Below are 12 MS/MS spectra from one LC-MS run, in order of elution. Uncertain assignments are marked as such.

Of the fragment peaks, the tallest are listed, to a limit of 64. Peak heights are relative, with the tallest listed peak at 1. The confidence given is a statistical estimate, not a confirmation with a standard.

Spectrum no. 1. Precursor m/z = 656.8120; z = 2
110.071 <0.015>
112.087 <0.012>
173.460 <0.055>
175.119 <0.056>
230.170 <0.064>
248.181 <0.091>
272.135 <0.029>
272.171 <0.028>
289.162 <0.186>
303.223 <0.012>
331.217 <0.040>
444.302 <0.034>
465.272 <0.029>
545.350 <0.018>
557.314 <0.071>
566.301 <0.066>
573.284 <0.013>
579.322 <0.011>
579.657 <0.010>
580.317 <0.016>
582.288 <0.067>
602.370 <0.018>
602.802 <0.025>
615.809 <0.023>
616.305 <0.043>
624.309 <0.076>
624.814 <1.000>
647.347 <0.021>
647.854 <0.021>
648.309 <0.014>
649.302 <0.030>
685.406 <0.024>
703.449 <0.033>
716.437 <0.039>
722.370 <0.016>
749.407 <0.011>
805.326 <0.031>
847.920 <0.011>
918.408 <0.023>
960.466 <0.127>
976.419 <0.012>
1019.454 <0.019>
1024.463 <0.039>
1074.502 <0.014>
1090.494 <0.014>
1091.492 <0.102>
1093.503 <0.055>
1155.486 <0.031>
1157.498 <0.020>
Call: [TMT6plex]-TITGM[Oxidation]C[Carbamidomethyl]N[Deamidated]NR - secure, 99%
Elemental formula: C48[13C]4H90N15[15N]O19S2
Protein match: Myeloperoxidase (MPO, P05164)
Protein positions: 175-183
Species: Homo sapiens
Order not shown by the fragments: C6-N7
Explained peaks: 112.087 immonium R-NH3 | 175.119 y1+ | 230.170 intact tag | 272.135 y2-NH3+ | 289.162 y2+ | 303.223 a1+ | 331.217 b1+ | 444.302 b2+ | 545.350 b3+ | 602.370 b4+ | 624.814 prec-CH4SO++ | 685.406 b5-CH4SO+ | 749.407 b5+ | 805.326 y7-CH4SO+ | 918.408 y8-CH4SO+ | 960.466 b7-CH4SO+ | 1024.463 b7+ | 1074.502 b8-CH4SO+

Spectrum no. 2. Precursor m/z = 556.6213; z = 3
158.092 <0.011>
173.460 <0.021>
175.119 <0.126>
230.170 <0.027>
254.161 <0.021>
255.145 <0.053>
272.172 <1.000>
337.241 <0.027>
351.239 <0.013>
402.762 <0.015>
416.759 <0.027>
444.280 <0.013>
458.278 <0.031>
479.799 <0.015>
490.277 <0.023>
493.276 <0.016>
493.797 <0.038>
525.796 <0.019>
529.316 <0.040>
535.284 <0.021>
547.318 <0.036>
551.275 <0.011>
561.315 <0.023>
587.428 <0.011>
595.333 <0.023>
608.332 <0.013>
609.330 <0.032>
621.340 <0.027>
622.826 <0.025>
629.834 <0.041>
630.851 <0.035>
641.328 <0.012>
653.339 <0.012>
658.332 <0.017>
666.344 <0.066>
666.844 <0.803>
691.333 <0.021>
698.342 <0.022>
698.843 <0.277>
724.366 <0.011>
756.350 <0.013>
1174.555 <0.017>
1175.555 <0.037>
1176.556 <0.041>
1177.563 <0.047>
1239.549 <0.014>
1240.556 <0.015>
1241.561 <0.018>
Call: [TMT6plex]-K[TMT6plex]NMM[Oxidation]AAC[Carbamidomethyl]DPR - probable, 95% / [TMT6plex]-K[TMT6plex]NM[Oxidation]MAAC[Carbamidomethyl]DPR - outside chance, 5%
Positional isomers that this scan does not fully resolve.
Elemental formula: C62[13C]8H120N18[15N]2O20S3
Cleavage: one end was not made by the enzyme
Order not shown by the fragments: none
Explained peaks under the best match: 158.092 y1-NH3+ | 175.119 y1+ | 230.170 intact tag | 254.161 y2-H2O+ | 255.145 y2-NH3+ | 272.172 y2+ | 351.239 b2++ | 416.759 b3++ | 490.277 b4++ | 525.796 b5++ | 535.284 prec-CH4SO+++ | 561.315 b6++ | 587.428 b1+ | 641.328 b7++ | 698.843 b8++

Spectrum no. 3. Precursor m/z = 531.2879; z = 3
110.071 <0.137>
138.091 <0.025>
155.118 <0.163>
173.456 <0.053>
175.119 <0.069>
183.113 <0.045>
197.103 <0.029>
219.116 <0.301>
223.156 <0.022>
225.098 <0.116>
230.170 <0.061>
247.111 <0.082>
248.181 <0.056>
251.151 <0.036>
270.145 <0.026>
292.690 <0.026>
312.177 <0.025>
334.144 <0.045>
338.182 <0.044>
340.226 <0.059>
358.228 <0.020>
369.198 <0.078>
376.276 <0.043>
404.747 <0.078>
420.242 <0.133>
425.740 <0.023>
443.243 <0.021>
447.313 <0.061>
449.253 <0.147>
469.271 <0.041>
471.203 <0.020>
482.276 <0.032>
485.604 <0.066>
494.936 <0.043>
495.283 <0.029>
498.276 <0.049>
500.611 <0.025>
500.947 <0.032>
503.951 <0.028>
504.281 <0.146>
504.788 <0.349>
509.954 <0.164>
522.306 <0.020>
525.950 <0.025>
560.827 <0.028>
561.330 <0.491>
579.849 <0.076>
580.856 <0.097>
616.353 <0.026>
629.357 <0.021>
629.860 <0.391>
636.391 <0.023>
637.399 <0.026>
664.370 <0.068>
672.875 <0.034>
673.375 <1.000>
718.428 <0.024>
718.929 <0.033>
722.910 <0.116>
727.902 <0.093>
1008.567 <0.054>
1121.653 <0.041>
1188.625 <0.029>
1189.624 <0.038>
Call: M[Oxidation]VSHLAEEFK[TMT6plex]R - secure, 99%
Elemental formula: C67[13C]4H115N18[15N]O20S
Protein match: Heat shock-related 70 kDa protein 2 (HSPA2, P54652)
Protein positions: 240-250
Species: Homo sapiens
Order not shown by the fragments: F9-K10
Explained peaks: 110.071 immonium H | 175.119 y1+ | 183.113 b2-CH4SO+ | 197.103 internal SH-CO | 219.116 a2+ | 223.156 internal HL-CO | 225.098 internal SH | 230.170 intact tag | 247.111 b2+ | 251.151 internal HL | 270.145 b3-CH4SO+ | 334.144 b3+ | 338.182 internal SHL | 340.226 y3++ | 404.747 y4++ | 420.242 y8+++ | 449.253 y9+++ | 469.271 y5++ | 471.203 b4+ | 482.276 y10+++ | 504.788 y6++ | 509.954 prec-CH4SO+++ | 561.330 y7++ | 629.860 y8++ | 664.370 y9-H2O++ | 673.375 y9++ | 722.910 y10++ | 1008.567 y6+ | 1121.653 y7+

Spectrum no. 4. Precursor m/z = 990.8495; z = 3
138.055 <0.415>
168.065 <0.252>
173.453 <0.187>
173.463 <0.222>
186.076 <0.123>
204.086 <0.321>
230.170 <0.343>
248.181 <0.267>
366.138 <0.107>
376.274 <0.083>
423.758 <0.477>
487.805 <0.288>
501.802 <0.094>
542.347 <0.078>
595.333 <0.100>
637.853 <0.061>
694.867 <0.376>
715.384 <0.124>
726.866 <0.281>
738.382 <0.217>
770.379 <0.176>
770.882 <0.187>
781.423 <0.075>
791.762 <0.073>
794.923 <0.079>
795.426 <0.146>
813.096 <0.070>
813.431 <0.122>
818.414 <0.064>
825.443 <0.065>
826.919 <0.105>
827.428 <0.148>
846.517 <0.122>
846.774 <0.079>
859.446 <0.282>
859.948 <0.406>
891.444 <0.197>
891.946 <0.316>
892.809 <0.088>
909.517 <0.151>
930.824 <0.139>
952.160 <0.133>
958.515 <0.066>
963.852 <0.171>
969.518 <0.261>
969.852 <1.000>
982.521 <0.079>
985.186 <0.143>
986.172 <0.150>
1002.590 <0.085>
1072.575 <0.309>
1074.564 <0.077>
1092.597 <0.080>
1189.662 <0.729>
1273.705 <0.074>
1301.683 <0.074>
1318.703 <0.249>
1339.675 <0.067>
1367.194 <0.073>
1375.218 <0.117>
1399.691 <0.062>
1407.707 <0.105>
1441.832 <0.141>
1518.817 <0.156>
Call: [TMT6plex]-SGK[TMT6plex]DGVM[Oxidation]GMN[Deamidated]SIEPAK[TMT6plex]ETTTNV - uncertain, 55% / [TMT6plex]-SGK[TMT6plex]DGVMGM[Oxidation]N[Deamidated]SIEPAK[TMT6plex]ETTTNV - outside chance, 30%
Positional isomers that this scan does not fully resolve.
Protein match: Solute carrier family 2, facilitated glucose transporter member 14 (SLC2A14, Q8TDB8)
Protein positions: 499-520
Species: Homo sapiens
Explained peaks under the best match: 230.170 intact tag | 423.758 b4++ | 501.802 b6++ | 595.333 y9++ | 726.866 b10++ | 770.379 b11++ | 770.882 b11++ isotope | 818.414 b12-NH3++ | 826.919 b12++ | 846.517 b4+ | 891.444 b13++ | 891.946 b13++ isotope | 969.518 prec-CH4SO+++ | 1002.590 b6+ | 1092.597 y8+ | 1189.662 y9+ | 1301.683 y10-NH3+ | 1318.703 y10+ | 1518.817 y12+

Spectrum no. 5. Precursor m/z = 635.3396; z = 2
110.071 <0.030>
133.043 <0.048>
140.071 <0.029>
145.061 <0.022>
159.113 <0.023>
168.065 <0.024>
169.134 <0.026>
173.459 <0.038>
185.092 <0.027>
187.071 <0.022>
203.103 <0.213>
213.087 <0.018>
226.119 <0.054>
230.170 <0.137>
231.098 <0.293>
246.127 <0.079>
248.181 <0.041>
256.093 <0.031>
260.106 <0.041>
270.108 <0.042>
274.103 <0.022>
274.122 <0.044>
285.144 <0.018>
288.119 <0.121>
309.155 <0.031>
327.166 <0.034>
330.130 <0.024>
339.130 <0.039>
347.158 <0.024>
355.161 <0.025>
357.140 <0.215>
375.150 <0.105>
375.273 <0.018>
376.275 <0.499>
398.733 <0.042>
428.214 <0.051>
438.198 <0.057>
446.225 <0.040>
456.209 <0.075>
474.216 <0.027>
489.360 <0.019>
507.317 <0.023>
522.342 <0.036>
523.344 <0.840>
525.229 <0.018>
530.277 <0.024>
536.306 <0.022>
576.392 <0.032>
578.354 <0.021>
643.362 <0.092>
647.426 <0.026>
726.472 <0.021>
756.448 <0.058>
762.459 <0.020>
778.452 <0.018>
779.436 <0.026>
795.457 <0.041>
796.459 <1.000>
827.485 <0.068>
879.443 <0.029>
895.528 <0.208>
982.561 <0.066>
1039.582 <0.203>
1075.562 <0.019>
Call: TEGSVC[Carbamidomethyl]LFK[TMT6plex] - secure, 99%
Elemental formula: C53[13C]4H93N12[15N]O17S
Protein match: A-kinase anchor protein 4 (AKAP4, Q5JQC9)
Protein positions: 93-101
Species: Homo sapiens
Order not shown by the fragments: T1-E2, C6-L7
Explained peaks: 133.043 immonium C(cam) | 145.061 internal GS | 187.071 internal EG | 203.103 a2+ | 213.087 b2-H2O+ | 230.170 intact tag | 231.098 b2+ | 246.127 internal C[Carbamidomethyl]L-CO | 256.093 internal EGS-H2O | 260.106 internal VC[Carbamidomethyl] | 270.108 b3-H2O+ | 274.103 internal EGS | 274.122 internal C[Carbamidomethyl]L | 288.119 b3+ | 347.158 a4+ | 357.140 b4-H2O+ | 375.150 b4+ | 376.275 y1+ | 398.733 y4++ | 446.225 a5+ | 456.209 b5-H2O+ | 474.216 b5+ | 523.344 y2+ | 778.452 y4-H2O+ | 779.436 y4-NH3+ | 796.459 y4+ | 895.528 y5+ | 982.561 y6+ | 1039.582 y7+

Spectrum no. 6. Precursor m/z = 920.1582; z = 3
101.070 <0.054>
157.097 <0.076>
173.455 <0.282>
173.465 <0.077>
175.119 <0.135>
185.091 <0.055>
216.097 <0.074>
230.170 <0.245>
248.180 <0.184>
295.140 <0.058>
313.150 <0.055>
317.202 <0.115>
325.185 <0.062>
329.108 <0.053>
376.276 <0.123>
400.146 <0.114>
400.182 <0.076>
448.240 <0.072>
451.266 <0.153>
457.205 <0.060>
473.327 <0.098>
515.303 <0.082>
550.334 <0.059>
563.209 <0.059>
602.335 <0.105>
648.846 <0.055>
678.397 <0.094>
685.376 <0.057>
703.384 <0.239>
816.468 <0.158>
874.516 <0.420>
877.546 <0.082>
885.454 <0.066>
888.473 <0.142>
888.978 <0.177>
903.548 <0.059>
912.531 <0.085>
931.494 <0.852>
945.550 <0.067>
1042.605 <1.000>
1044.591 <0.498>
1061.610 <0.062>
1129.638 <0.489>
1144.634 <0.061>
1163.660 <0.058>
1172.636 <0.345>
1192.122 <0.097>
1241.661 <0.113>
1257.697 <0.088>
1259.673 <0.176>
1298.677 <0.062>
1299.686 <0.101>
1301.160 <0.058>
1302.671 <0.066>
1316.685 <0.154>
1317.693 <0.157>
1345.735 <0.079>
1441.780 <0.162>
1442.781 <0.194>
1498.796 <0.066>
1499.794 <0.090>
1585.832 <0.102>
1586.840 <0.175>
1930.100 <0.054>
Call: [TMT6plex]-SPTSTIDLQSGPSQSPAPVQVYIR picked at isotope +1 - secure, 99%
Elemental formula: C118[13C]4H198N31[15N]O40
Protein match: Spermatogenesis-associated protein 31H1 (SPATA31H1, Q68DN1)
Protein positions: 1210-1233
Species: Homo sapiens
Order not shown by the fragments: P2-T3, L8-Q9, P12-S13, P18-V19, Y22-I23
Explained peaks: 101.070 immonium Q | 157.097 internal PS-CO | 175.119 y1+ | 185.091 internal PS | 216.097 internal QS | 230.170 intact tag | 295.140 internal PSQ-H2O | 313.150 internal PSQ | 317.202 b1+ | 325.185 internal PVQ | 400.182 internal PSQS | 451.266 y3+ | 515.303 b3+ | 550.334 y4+ | 602.335 b4+ | 678.397 y5+ | 685.376 b5-H2O+ | 703.384 b5+ | 816.468 b6+ | 874.516 y7+ | 931.494 b7+ | 945.550 y8+ | 1042.605 y9+ | 1129.638 y10+ | 1172.636 b9+ | 1241.661 b10-H2O+ | 1257.697 y11+ | 1259.673 b10+ | 1298.677 b11-H2O+ | 1299.686 b11-H2O+ isotope | 1316.685 b11+ | 1317.693 b11+ isotope | 1441.780 y13+ | 1442.781 y13+ isotope | 1498.796 y14+ | 1499.794 y14+ isotope | 1585.832 y15+ | 1586.840 y15+ isotope

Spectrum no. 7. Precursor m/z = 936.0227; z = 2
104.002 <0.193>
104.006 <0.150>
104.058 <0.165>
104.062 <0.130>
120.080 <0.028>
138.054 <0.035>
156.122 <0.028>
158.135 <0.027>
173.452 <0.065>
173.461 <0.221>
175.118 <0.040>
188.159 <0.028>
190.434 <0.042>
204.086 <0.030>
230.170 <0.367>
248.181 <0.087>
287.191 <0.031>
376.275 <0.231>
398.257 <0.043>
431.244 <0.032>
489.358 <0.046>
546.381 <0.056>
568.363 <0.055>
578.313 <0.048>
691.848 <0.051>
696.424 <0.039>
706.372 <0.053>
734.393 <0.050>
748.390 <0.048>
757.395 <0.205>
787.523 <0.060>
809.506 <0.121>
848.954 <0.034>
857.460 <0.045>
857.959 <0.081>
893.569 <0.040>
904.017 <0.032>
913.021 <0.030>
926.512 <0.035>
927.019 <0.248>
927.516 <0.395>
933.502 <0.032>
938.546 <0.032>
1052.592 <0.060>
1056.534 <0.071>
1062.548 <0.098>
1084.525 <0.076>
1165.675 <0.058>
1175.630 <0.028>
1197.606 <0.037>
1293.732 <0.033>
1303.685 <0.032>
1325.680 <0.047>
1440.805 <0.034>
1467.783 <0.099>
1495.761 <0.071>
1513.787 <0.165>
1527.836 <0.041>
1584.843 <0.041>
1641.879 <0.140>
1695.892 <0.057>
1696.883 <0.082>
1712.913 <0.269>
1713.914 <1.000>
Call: unidentified

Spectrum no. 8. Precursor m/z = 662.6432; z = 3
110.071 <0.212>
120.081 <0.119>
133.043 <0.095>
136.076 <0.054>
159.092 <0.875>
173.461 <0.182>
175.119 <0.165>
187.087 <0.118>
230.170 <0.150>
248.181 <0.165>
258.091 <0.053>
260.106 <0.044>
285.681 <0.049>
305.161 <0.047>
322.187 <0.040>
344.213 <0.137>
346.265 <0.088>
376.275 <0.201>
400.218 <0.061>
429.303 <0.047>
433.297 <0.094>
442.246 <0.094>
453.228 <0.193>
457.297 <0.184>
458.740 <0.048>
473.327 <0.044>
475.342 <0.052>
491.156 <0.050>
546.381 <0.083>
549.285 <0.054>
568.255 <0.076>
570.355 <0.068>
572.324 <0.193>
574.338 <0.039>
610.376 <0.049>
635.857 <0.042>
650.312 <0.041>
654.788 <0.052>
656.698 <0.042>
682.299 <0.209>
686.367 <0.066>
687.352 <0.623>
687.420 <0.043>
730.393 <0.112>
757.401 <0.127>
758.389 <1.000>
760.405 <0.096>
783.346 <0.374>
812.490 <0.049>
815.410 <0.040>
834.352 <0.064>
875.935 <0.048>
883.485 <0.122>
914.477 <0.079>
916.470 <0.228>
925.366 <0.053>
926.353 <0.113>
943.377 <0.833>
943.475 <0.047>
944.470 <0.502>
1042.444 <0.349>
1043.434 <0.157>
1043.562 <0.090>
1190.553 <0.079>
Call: [TMT6plex]-NIN[Deamidated]DAWVC[Carbamidomethyl]TNDMFR - secure, 99%
Elemental formula: C82[13C]4H129N22[15N]O27S2
Protein match: Nuclear transport factor 2 (NUTF2, P61970)
Protein positions: 107-120
Species: Homo sapiens
Order not shown by the fragments: none
Explained peaks: 120.081 immonium F | 133.043 immonium C(cam) | 159.092 immonium W | 175.119 y1+ | 230.170 intact tag | 260.106 internal VC[Carbamidomethyl] | 305.161 y2-NH3+ | 322.187 y2+ | 344.213 b1+ | 429.303 a2+ | 453.228 y3+ | 457.297 b2+ | 491.156 internal C[Carbamidomethyl]TND | 568.255 y4+ | 572.324 b3+ | 682.299 y5+ | 687.352 b4+ | 730.393 a5+ | 758.389 b5+ | 783.346 y6+ | 916.470 a6+ | 925.366 y7-H2O+ | 926.353 y7-NH3+ | 943.377 y7+ | 944.470 b6+ | 1042.444 y8+

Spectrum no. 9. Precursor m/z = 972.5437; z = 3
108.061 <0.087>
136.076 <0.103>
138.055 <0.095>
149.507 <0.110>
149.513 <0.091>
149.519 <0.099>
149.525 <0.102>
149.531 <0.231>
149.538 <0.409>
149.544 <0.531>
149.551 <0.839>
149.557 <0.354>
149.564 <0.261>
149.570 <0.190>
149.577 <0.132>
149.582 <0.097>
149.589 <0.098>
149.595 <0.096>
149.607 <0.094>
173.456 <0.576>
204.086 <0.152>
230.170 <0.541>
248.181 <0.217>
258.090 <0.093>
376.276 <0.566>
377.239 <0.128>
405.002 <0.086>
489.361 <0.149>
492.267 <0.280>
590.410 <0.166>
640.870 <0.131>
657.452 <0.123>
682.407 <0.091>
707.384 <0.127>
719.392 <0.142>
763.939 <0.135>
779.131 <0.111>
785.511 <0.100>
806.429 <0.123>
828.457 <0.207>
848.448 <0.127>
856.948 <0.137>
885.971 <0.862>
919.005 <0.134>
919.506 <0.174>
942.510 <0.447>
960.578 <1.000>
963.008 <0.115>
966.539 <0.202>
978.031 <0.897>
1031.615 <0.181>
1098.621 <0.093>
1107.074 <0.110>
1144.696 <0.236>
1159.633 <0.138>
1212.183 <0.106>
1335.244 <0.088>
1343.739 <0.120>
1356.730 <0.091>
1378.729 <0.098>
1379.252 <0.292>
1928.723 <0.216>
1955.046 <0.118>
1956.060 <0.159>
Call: [TMT6plex]-FDVQSSLK[TMT6plex]YEDLAPC[Carbamidomethyl]ITLK[TMT6plex] picked at isotope +1 - secure, 99%
Elemental formula: C124[13C]12H219N26[15N]3O38S
Protein match: Tripeptidyl-peptidase 2 (TPP2, P29144)
Protein positions: 773-791
Species: Homo sapiens
Order not shown by the fragments: V3-Q4, S6-K8, P14-I16
Explained peaks: 136.076 immonium Y | 230.170 intact tag | 258.090 internal PC[Carbamidomethyl] | 376.276 y1+ | 377.239 b1+ | 489.361 y2+ | 492.267 b2+ | 590.410 y3+ | 682.407 b8++ | 719.392 b4+ | 763.939 b9++ | 806.429 b5+ | 828.457 b10++ | 885.971 b11++ | 942.510 b12++ | 960.578 y6+ | 966.539 prec-NH3+++ | 978.031 b13++ | 1031.615 y7+ | 1098.621 y15++ | 1144.696 y8+ | 1212.183 y17++ | 1955.046 b13+ | 1956.060 b13+ isotope

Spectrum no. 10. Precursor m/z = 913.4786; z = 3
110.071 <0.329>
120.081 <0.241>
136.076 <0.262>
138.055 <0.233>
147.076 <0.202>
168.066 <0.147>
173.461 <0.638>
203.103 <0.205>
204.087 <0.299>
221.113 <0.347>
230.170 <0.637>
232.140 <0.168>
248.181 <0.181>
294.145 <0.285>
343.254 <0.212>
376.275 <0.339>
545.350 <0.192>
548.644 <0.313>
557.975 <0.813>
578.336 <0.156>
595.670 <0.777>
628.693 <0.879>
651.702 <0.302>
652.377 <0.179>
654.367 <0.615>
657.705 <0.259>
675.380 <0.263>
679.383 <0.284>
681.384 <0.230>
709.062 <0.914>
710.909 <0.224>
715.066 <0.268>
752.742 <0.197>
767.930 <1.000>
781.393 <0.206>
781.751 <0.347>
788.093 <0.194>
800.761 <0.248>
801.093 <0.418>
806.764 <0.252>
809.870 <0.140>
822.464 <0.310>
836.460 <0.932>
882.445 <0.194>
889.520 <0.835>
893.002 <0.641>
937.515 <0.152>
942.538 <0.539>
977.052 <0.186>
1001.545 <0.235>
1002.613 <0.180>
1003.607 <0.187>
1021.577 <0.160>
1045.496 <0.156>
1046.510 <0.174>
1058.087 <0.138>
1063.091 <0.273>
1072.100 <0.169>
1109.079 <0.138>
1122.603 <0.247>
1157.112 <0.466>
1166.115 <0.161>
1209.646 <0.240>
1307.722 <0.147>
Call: [TMT6plex]-MC[Carbamidomethyl]FITYSTDGQTVLPLTSDK[TMT6plex] picked at isotope +3 - probable, 90%
Elemental formula: C115[13C]8H197N25[15N]2O38S2
Protein match: Anthrax toxin receptor-like (ANTXRL, A6NF34)
Protein positions: 112-131
Species: Homo sapiens
Order not shown by the fragments: M1-I4, S7-V13, P15-L16, S18-D19
Explained peaks: 120.081 immonium F | 136.076 immonium Y | 230.170 intact tag | 376.275 y1+ | 578.336 y3+ | 679.383 y4+ | 781.393 b4+ | 882.445 b5+ | 889.520 y6+ | 1002.613 y7+ | 1045.496 b6+

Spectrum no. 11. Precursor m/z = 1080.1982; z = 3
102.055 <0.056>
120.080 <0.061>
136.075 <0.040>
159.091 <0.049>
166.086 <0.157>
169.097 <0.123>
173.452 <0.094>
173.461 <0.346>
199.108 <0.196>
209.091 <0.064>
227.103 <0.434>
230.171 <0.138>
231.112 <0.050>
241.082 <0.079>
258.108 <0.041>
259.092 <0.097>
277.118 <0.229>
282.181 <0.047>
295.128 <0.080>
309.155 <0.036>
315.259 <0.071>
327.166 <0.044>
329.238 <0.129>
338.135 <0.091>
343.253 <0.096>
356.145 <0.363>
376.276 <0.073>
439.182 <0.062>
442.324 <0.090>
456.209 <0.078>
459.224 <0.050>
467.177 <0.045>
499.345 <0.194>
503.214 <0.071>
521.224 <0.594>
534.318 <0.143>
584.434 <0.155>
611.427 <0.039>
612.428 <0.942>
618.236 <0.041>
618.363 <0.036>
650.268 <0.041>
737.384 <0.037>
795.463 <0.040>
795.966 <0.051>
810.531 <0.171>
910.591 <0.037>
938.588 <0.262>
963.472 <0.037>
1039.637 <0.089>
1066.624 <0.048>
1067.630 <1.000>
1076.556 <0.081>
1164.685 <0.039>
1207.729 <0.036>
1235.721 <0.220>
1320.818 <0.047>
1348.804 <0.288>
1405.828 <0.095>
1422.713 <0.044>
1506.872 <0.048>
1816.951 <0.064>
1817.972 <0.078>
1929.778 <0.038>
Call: [TMT6plex]-VLGLPTQEPALGTTC[Carbamidomethyl]YASGWGSIEPEEF - secure, 99%
Elemental formula: C143[13C]4H221N32[15N]O47S
Protein match: Kallikrein-2 (KLK2, P20151)
Protein positions: 138-165
Species: Homo sapiens
Cleavage: one end was not made by the enzyme
Order not shown by the fragments: P5-T6, T14-I23, P25-E26
Explained peaks: 102.055 immonium E | 120.080 immonium F | 136.075 immonium Y | 159.091 immonium W | 166.086 y1+ | 169.097 internal PA | 199.108 internal PT | 209.091 internal EP-H2O | 227.103 internal EP | 230.171 intact tag | 241.082 internal EE-H2O | 258.108 internal QE | 259.092 internal EE | 277.118 y2-H2O+ | 282.181 internal PAL | 295.128 y2+ | 309.155 internal PTQ-H2O | 327.166 internal PTQ | 329.238 b1+ | 338.135 internal EPE-H2O | 356.145 internal EPE | 442.324 b2+ | 456.209 internal PTQE | 499.345 b3+ | 503.214 y4-H2O+ | 521.224 y4+ | 584.434 a4+ | 612.428 b4+ | 650.268 y5+ | 810.531 b6+ | 910.591 a7+ | 938.588 b7+ | 1039.637 a8+ | 1067.630 b8+ | 1164.685 b9+ | 1207.729 a10+ | 1235.721 b10+ | 1320.818 a11+ | 1348.804 b11+ | 1405.828 b12+ | 1506.872 b13+

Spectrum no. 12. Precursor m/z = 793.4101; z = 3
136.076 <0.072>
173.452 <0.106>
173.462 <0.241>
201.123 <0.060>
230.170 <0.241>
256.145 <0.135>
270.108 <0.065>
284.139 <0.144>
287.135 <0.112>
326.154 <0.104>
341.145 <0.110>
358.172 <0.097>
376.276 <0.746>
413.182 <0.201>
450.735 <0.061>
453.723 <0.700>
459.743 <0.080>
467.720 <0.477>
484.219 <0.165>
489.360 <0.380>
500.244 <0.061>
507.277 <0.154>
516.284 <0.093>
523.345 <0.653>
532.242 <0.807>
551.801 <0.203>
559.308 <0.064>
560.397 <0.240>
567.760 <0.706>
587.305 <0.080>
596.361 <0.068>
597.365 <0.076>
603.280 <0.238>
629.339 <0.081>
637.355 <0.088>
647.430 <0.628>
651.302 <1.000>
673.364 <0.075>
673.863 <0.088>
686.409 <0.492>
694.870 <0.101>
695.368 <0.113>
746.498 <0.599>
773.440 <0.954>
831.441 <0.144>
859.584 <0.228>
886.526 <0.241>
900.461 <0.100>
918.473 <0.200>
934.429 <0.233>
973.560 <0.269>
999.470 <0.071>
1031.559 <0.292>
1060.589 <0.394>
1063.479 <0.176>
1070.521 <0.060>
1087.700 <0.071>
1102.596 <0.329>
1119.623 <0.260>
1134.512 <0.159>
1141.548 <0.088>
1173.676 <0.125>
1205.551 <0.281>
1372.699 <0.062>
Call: [TMT6plex]-Q[Ammonia-loss]YM[Oxidation]PWEAALSSLSYFK[TMT6plex] - favoured, 75%
Explained peaks: 136.076 immonium Y | 230.170 intact tag | 376.276 y1+ | 413.182 internal PWE | 484.219 internal PWEA | 523.345 y2+ | 587.305 b3-CH4SO+ | 651.302 b3+ | 686.409 y3+ | 773.440 y4+ | 886.526 y5+ | 934.429 b5+ | 973.560 y6+ | 1060.589 y7+ | 1063.479 b6+ | 1070.521 b7-CH4SO+ | 1134.512 b7+ | 1141.548 b8-CH4SO+ | 1173.676 y8+ | 1205.551 b8+

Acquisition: This sample is of Homo sapiens origin. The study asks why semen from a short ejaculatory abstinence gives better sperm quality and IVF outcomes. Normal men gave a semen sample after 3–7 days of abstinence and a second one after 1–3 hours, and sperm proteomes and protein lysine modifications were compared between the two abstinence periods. Recorded for this sample: material: sperm from semen; clinical group: normal. Protease: trypsin. The instrument in this experiment was Orbitrap Fusion; ions were fragmented by HCD.